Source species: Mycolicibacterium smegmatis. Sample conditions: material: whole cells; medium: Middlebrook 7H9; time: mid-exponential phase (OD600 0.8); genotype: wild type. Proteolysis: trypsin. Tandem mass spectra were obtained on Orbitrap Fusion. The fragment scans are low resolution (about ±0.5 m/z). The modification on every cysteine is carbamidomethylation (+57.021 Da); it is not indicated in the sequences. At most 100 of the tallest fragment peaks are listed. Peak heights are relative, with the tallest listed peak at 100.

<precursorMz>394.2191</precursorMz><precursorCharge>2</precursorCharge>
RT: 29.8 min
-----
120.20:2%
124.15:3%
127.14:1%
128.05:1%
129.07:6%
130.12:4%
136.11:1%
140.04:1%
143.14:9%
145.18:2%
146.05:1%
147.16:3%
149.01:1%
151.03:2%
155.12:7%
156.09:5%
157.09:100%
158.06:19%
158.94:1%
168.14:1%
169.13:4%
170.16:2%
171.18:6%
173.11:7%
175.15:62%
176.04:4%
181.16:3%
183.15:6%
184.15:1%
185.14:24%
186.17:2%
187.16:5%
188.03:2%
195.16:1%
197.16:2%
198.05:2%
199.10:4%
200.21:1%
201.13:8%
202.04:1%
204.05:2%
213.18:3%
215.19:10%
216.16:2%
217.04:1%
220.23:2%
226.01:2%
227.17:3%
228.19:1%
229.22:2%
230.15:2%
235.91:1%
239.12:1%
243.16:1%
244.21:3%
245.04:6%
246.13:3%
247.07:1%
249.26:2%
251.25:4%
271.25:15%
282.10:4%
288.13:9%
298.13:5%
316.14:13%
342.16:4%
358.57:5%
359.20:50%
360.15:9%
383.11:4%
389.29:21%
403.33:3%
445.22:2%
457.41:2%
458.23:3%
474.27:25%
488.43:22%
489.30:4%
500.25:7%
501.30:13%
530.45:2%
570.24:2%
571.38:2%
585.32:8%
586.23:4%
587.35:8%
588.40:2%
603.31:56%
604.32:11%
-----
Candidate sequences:
  AIEDAIR (prob. 0.99)
PTMs: none
Formula: C33H58N10O12
Intensity explained: 54%
Bond coverage: 5 of 6
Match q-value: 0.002
From protein: Ribosome-recycling factor (frr, A0QVE0)
Protein's organism: Mycolicibacterium smegmatis
Measured neutral mass: 786.424 Da
Assignments: 175.15: y1, 288.13: y2, 359.20: y3, 474.27: y4, 603.31: y5, 185.14: b2, 500.25: b5, 271.25: y2-17, 157.09: a2, 360.15: y3 isotope, 604.32: y5 isotope